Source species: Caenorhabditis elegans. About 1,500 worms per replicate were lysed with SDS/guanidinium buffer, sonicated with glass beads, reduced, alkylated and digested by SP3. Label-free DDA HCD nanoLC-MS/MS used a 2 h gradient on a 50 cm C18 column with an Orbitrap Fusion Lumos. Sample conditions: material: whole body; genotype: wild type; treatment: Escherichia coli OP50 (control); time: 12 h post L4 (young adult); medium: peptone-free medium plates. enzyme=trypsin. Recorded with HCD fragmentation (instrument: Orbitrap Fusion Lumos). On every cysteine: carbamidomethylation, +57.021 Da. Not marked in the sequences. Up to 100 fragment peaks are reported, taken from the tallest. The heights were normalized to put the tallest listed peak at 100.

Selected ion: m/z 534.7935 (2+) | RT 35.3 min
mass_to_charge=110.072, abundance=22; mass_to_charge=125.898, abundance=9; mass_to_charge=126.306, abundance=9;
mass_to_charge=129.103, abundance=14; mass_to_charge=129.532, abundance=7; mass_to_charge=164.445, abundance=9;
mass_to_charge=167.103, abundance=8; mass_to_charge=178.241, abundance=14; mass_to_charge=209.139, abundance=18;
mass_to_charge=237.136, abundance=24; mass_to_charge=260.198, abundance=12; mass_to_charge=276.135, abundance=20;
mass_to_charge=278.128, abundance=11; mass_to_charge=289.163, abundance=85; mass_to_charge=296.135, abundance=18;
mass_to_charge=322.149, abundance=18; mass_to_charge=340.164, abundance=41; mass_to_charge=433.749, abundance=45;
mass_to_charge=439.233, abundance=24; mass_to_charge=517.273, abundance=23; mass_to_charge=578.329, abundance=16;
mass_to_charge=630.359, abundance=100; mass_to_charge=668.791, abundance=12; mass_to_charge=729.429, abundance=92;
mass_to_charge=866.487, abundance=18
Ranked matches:
* TTHVLIDNR | 99%
Chemical formula: C45H77N15O15 | Calculated monoisotopic mass: 1067.5724 Da | Explained intensity: 76% | Backbone bonds with an ion: 5 of 8 | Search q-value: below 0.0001 | Protein's organism: Caenorhabditis elegans | Observed mass: 1067.572 Da
Marked peaks: 110.072 (imm. H), 209.139 (internal HV-CO), 237.136 (internal HV), 289.163 (y2+), 322.149 (b3-H2O+), 340.164 (b3+), 433.749 (y7++), 439.233 (b4+), 517.273 (y4+), 630.359 (y5+), 729.429 (y6+), 866.487 (y7+)